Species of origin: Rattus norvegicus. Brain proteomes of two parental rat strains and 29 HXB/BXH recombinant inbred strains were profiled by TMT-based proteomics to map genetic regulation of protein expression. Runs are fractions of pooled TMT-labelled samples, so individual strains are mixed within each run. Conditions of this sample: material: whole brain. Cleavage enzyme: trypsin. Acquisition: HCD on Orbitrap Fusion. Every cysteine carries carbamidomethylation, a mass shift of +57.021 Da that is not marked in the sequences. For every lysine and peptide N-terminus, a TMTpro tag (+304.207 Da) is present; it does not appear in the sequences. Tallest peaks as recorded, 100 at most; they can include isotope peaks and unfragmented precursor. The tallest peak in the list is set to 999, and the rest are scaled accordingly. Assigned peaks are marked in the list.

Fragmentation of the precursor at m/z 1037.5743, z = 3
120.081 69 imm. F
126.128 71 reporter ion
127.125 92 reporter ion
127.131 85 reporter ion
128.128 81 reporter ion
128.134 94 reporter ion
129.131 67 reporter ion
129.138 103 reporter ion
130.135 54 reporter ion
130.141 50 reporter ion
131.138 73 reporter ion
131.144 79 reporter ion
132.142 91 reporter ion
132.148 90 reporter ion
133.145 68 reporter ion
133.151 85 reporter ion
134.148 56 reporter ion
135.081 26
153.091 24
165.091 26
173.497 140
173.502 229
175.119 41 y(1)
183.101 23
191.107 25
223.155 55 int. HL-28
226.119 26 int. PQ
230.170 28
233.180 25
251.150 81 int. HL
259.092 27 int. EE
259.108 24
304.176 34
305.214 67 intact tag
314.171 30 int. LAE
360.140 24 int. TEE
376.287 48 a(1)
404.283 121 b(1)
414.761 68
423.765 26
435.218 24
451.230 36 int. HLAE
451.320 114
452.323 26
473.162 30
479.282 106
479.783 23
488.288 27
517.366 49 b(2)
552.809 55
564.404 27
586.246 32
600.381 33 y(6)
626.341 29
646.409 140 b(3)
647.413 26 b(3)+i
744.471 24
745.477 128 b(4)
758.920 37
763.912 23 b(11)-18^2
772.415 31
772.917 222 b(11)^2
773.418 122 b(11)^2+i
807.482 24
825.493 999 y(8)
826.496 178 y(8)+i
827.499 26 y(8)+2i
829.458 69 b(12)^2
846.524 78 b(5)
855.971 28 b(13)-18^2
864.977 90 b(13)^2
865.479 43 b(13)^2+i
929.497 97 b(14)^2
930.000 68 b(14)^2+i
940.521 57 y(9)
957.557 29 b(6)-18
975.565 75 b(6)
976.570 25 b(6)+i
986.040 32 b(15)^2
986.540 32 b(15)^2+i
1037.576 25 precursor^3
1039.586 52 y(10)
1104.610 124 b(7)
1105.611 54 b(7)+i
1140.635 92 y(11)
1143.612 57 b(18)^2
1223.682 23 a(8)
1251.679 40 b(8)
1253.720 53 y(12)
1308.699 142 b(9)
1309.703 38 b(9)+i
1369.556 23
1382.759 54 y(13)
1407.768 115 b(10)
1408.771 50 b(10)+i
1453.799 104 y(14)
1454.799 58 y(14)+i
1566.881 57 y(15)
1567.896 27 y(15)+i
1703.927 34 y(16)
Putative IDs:
1) VLEVTEEFGVHLAELTVDPQGALAIR 99%
Modifications: only the fixed ones
Chemical formula: C134[13C]7H229N33[15N]2O43
Protein match: Importin 9 (Ipo9, D4A857)
Protein's organism: Rattus norvegicus
Measured neutral mass: 3109.701 Da